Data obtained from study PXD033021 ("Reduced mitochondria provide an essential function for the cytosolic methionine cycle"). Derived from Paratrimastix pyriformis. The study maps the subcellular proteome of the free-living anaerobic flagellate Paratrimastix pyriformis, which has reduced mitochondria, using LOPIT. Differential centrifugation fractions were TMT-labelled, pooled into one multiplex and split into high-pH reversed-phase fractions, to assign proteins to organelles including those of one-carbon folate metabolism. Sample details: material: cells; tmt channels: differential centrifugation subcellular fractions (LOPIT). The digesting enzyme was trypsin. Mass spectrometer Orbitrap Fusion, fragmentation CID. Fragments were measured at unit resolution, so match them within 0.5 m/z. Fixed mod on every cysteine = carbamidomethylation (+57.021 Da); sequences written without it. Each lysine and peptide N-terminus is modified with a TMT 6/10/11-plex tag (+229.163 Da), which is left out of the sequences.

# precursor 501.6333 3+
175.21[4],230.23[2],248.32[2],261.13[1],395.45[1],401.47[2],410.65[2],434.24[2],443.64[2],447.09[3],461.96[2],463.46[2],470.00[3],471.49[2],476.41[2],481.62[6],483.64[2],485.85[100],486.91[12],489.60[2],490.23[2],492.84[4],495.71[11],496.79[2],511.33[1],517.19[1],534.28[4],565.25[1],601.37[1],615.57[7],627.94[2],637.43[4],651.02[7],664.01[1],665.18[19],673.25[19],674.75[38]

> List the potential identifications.
GSHTKPYVR, confident, 98%

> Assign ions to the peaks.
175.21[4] y1,230.23[2] ?,248.32[2] ?,261.13[1] ?,395.45[1] ?,401.47[2] ?,410.65[2] ?,434.24[2] ?,443.64[2] ?,447.09[3] ?,461.96[2] ?,463.46[2] ?,470.00[3] ?,471.49[2] ?,476.41[2] b5-H2O^2,481.62[6] ?,483.64[2] ?,485.85[100] ?,486.91[12] ?,489.60[2] ?,490.23[2] ?,492.84[4] ?,495.71[11] prec-H2O^3,496.79[2] ?,511.33[1] ?,517.19[1] ?,534.28[4] y4,565.25[1] ?,601.37[1] ?,615.57[7] b7^2,627.94[2] ?,637.43[4] ?,651.02[7] ?,664.01[1] ?,665.18[19] b8^2,673.25[19] ?,674.75[38] ?